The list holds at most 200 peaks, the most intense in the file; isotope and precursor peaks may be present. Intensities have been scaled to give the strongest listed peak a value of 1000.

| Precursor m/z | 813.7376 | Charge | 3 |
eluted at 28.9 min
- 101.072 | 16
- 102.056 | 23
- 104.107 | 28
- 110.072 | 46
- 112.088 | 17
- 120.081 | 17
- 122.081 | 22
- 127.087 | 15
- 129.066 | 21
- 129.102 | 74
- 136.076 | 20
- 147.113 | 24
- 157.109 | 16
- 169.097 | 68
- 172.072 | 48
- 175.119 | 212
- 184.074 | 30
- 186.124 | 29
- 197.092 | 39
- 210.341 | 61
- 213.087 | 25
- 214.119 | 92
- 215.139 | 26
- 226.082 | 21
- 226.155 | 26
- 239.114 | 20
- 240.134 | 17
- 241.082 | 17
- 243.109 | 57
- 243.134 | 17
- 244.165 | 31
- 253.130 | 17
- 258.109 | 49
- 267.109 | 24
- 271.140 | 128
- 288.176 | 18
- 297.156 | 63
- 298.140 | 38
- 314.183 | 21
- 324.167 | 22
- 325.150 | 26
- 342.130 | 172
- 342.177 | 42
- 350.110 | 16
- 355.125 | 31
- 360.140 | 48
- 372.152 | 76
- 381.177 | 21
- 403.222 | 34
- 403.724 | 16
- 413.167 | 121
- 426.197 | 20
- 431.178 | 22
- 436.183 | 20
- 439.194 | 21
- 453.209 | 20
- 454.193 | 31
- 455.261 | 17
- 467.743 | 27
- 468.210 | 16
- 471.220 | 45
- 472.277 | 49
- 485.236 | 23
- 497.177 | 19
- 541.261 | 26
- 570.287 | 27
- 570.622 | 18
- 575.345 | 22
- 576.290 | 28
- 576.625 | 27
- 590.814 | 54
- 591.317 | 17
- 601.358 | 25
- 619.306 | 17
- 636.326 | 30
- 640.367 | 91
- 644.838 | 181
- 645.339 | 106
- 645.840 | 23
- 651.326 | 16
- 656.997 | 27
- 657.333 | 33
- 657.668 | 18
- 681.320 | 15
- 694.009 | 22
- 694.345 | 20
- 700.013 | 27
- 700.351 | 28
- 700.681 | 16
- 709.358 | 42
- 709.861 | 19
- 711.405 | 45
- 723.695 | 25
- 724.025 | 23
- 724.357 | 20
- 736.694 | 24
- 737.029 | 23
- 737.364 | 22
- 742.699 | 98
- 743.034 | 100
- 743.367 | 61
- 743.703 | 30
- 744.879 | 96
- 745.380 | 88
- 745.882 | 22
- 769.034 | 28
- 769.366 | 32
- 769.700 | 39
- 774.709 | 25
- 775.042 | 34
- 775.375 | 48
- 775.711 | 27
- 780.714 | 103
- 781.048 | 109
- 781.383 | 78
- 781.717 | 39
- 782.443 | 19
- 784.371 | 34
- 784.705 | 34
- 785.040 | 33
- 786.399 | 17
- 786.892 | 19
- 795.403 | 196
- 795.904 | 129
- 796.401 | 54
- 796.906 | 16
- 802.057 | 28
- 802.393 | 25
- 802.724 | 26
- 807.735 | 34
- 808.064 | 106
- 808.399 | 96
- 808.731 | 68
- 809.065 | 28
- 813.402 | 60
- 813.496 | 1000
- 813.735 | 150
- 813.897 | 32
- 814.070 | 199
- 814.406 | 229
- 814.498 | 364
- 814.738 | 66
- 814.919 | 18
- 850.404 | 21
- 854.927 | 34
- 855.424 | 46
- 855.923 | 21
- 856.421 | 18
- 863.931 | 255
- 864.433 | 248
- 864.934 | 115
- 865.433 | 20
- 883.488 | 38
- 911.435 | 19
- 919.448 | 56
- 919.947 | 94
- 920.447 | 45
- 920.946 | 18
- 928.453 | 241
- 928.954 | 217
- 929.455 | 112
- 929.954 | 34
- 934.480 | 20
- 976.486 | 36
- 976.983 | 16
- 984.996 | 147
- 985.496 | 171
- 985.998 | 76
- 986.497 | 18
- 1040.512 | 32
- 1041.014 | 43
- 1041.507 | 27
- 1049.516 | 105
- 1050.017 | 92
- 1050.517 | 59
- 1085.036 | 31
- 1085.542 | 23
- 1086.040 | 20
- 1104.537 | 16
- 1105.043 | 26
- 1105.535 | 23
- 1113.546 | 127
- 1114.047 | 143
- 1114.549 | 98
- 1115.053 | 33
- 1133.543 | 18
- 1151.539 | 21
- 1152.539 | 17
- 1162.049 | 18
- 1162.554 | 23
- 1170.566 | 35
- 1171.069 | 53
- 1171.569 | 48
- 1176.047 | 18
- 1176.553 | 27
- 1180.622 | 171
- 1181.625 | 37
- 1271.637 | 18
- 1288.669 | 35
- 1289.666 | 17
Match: VNGAEIEHTAEPKEETEIMRR
Reliability: confident, 99%
PTMs: none
Calculated monoisotopic mass: 2438.1860 Da
Bond coverage: 15 of 20
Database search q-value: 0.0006
What each peak is:
- y1, 175.119
- y4, 575.345
- y4 2+, 288.176
- y6 2+, 403.222
- y7, 934.480
- y7 2+, 467.743
- y10, 1288.669
- y10 2+, 644.838
- y11 2+, 709.358
- y12 2+, 744.879
- y13 2+, 795.403
- y14 2+, 863.931
- y15 2+, 928.453
- y16 2+, 984.996
- y17 2+, 1049.516
- y18 2+, 1085.036
- y18 3+, 723.695
- y19 2+, 1113.546
- y19 3+, 742.699
- y20 2+, 1170.566
- y20 3+, 780.714
- b2, 214.119
- b3, 271.140
- b4, 342.177
- b5, 471.220
- b8, 850.404
- b11, 1151.539
- y1-H2O, 157.109
- y10-NH3, 1271.637
- y10-NH3 2+, 636.326
- y13-H2O 2+, 786.399
- y13-NH3 2+, 786.892
- y14-H2O 2+, 854.927
- y14-NH3 2+, 855.424
- y15-H2O 2+, 919.448
- y15-NH3 2+, 919.947
- y16-NH3 2+, 976.486
- y17-H2O 2+, 1040.512
- y19-H2O 2+, 1104.537
- y19-NH3 2+, 1105.043
- y20-NH3 2+, 1162.049
- b2-NH3, 197.092
- b3-H2O, 253.130
- b4-H2O, 324.167
- b4-NH3, 325.150
- b5-H2O, 453.209
- b5-NH3, 454.193
- a2, 186.124
- a4, 314.183
- parent-H2O 3+, 807.735
- parent-NH3 3+, 808.064
- parent 3+, 813.735
- int(GA-CO), 101.072
- int(GA), 129.066
- int(NG), 172.072
- int(EI-CO), 215.139
- int(PK), 226.155
- int(HT), 239.114
- int(NGA), 243.109
- int(EI), 243.134
- int(GAE), 258.109
- int(EH), 267.109
- int(AEP), 298.140
- int(EET-H2O), 342.130
- int(EET), 360.140
- int(NGAE), 372.152
- int(EHTA), 439.194
- Imm-E, 102.056
- Imm-H, 110.072
- Imm-R-NH3, 112.088
- y6 2+ isotope, 403.724
- y10 2+ isotope, 645.339
- y10 2+ 2nd isotope, 645.840
- y11 2+ isotope, 709.861
- y18 3+ isotope, 724.025
- y18 3+ 2nd isotope, 724.357
- y19 3+ isotope, 743.034
- y19 3+ 2nd isotope, 743.367
- y19 3+ 3rd isotope, 743.703
- y12 2+ isotope, 745.380
- y12 2+ 2nd isotope, 745.882
- y20 3+ isotope, 781.048
- y20 3+ 2nd isotope, 781.383
- y20 3+ 3rd isotope, 781.717
- y13 2+ isotope, 795.904
- y13 2+ 2nd isotope, 796.401
- y13 2+ 3rd isotope, 796.906
- parent-NH3 3+ isotope, 808.399
- parent-NH3 3+ 2nd isotope, 808.731
- parent-NH3 3+ 3rd isotope, 809.065
- parent 3+ isotope, 814.070
- parent 3+ 2nd isotope, 814.406
- parent 3+ 3rd isotope, 814.738
- y14-NH3 2+ isotope, 855.923
- y14-NH3 2+ 2nd isotope, 856.421
- y14 2+ isotope, 864.433
- y14 2+ 2nd isotope, 864.934
- y14 2+ 3rd isotope, 865.433
- y15-NH3 2+ isotope, 920.447
- y15-NH3 2+ 2nd isotope, 920.946
- y15 2+ isotope, 928.954
- y15 2+ 2nd isotope, 929.455
- y15 2+ 3rd isotope, 929.954
- y16-NH3 2+ isotope, 976.983
- y16 2+ isotope, 985.496
- y16 2+ 2nd isotope, 985.998
- y16 2+ 3rd isotope, 986.497
- y17-H2O 2+ isotope, 1041.014
- y17-H2O 2+ 2nd isotope, 1041.507
- y17 2+ isotope, 1050.017
- y17 2+ 2nd isotope, 1050.517
- y18 2+ isotope, 1085.542
- y18 2+ 2nd isotope, 1086.040
- y19-NH3 2+ isotope, 1105.535
- y19 2+ isotope, 1114.047
- y19 2+ 2nd isotope, 1114.549
- y19 2+ 3rd isotope, 1115.053
- b11 isotope, 1152.539
- y20-NH3 2+ isotope, 1162.554
- y20 2+ isotope, 1171.069
- y20 2+ 2nd isotope, 1171.569
- y10 isotope, 1289.666

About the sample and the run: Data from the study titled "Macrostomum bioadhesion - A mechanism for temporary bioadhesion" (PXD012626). The material is from Macrostomum lignano. Experimental condition: strain: DV1. Digestion of the proteins employed trypsin. MS instrument: Q Exactive | fragmentation: HCD.